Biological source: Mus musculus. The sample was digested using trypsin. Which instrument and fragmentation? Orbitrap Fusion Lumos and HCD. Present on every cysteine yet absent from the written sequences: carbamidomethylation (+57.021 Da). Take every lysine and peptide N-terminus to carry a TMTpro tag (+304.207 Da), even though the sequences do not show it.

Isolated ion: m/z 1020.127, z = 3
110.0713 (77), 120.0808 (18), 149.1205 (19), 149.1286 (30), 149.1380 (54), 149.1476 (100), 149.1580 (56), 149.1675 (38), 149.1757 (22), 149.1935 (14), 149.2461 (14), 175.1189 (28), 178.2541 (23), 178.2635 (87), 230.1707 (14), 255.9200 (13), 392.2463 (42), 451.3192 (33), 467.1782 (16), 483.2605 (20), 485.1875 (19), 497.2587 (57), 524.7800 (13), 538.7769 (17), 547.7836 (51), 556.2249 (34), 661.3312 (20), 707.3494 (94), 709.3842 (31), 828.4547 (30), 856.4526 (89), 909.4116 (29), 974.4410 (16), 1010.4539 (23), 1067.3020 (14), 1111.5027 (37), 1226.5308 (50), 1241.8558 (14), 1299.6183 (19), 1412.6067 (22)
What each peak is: y1 at 175.1189 | y6 at 707.3494 | y8 at 909.4116 | y9 at 1010.4539 | y10 at 1111.5027 | y11 at 1226.5308 | y12 at 1412.6067 | b1 at 392.2463 | b4 at 709.3842 | b5 at 856.4526 | b6(2+) at 497.2587 | b7(2+) at 547.7836 | b14(2+) at 974.4410 | b7-H2O(2+) at 538.7769 | b10-H2O(2+) at 661.3312 | a5 at 828.4547 | imm H at 110.0713 | imm F at 120.0808
Best hit: SPYGFHTASSCFWDTTSDGTCTIR (confidence 99%)
Modifications: only the fixed ones
Calculated mass: 3057.3558 Da
Bonds covered: 12 of 23
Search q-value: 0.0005
From protein: Dynein light chain Tctex-type 3 (Dynlt3, P56387)
Residues: 74-97
Taxon: Mus musculus
Neutral mass: 3057.359 Da